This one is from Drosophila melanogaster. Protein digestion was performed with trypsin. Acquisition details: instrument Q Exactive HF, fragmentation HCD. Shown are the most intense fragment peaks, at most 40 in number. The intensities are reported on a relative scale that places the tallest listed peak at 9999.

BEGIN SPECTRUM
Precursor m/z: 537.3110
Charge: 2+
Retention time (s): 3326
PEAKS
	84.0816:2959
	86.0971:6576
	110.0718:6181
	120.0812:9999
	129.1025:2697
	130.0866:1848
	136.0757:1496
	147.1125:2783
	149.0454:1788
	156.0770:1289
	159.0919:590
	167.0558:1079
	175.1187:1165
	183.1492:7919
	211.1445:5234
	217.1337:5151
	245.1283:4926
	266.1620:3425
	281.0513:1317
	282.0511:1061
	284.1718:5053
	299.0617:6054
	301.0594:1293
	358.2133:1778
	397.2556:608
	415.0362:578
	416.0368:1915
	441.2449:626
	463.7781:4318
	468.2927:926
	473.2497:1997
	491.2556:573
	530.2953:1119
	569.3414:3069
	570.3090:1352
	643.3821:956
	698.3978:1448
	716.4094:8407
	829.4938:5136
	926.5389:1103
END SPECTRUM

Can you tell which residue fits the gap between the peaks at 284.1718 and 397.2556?
Taking the difference yields 113.0838, in agreement with leucine or isoleucine (L/I), residue mass 113.0841.

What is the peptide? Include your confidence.
1) FPLFTAIHK 0.99

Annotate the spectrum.
147.1125 = y1, 284.1718 = y2, 397.2556 = y3, 468.2927 = y4, 569.3414 = y5, 716.4094 = y6, 829.4938 = y7, 926.5389 = y8, 463.7781 = y8++, 245.1283 = b2, 358.2133 = b3, 129.1025 = y1-H2O, 130.0866 = y1-NH3, 266.1620 = y2-H2O, 698.3978 = y6-H2O, 217.1337 = a2, 183.1492 = internal-PL-CO, 211.1445 = internal-PL, 530.2953 = internal-PLFTA, 643.3821 = internal-PLFTAI, 84.0816 = imm. K-NH3, 86.0971 = imm. L/I, 110.0718 = imm. H, 120.0812 = imm. F

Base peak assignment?
Peak m/z 120.0812 -> imm. F: the immonium ion of phenylalanine.

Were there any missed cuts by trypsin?
None.